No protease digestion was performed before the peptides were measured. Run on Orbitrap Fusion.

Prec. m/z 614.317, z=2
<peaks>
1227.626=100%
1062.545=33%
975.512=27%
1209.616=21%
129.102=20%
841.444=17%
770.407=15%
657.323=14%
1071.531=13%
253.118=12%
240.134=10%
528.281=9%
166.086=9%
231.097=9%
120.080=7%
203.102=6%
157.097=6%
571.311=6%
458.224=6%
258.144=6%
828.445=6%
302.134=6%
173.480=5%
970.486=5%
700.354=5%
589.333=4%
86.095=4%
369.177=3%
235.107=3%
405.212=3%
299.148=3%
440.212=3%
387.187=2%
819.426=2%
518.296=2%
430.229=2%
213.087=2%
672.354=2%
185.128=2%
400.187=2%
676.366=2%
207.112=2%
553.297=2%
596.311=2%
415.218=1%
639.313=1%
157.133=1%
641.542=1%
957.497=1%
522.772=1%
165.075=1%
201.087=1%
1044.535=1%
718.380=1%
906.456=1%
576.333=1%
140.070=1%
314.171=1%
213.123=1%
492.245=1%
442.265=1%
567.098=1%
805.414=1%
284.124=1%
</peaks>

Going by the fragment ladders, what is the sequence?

The precursor at m/z 614.317, charge 2+, has a neutral mass of 1226.619 Da.

y series, reading in from the C-terminus, initial value water plus a proton (19.018):
y1 166.086: +147.068 = F
y2 253.118: +87.032 = S
y3 400.187: +147.069 = F
y4 528.281: +128.094 = K
y5 657.323: +129.042 = E
y6 770.407: +113.084 = L/I
y7 841.444: +71.037 = A
y8 970.486: +129.042 = E
y9 1071.531: +101.045 = T
Taking the last y ion from MH+ leaves 156.10 = possibly R, or G + V

For the b series, read from the N-terminus and start from a proton (1.007):
b 157.097: +156.090 = possibly R, or G + V
b 258.144: +101.047 = T
b 387.187: +129.043 = E
b 458.224: +71.037 = A
b 571.311: +113.087 = L/I
b 700.354: +129.043 = E
b 828.445: +128.091 = K
b 975.512: +147.067 = F
b 1062.545: +87.033 = S
Subtract the last b ion from the whole peptide (MH+, less water): 147.07 = F

These steps get as far as [156.090]TEALEKFSF, leaving the gaps open. Read L as L or I.

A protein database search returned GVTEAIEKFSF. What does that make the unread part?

156.090: GV, 156.090 by calculation
Peptide mass: 1226.618 Da (calculated).

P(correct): 99%
Fragment annotation:
y1	166.086
y2	253.118
y3	400.187
y4	528.281
y5	657.323
y6	770.407
y7	841.444
y8	970.486
y9	1071.531
b2	157.097
b3	258.144
b4	387.187
b5	458.224
b6	571.311
b7	700.354
b8	828.445
b9	975.512
b10	1062.545
y2-18	235.107
y5-18	639.313
b3-18	240.134
b4-18	369.177
b5-18	440.212
b6-18	553.297
b9-18	957.497
b10-18	1044.535
b10-18^2	522.772
a2	129.102
a5	430.229
a7	672.354
parent	1227.626
internal AI-28	157.133
internal AI	185.128
internal EA	201.087
internal TE-28	203.102
internal TE-18	213.087
internal TE	231.097
internal TEA-18	284.124
internal TEA	302.134
internal EAI	314.171
internal EKF	405.212
internal TEAI	415.218
internal AIEK	442.265
internal EKFS	492.245
internal IEKF	518.296
immonium L/I	86.095
immonium F	120.080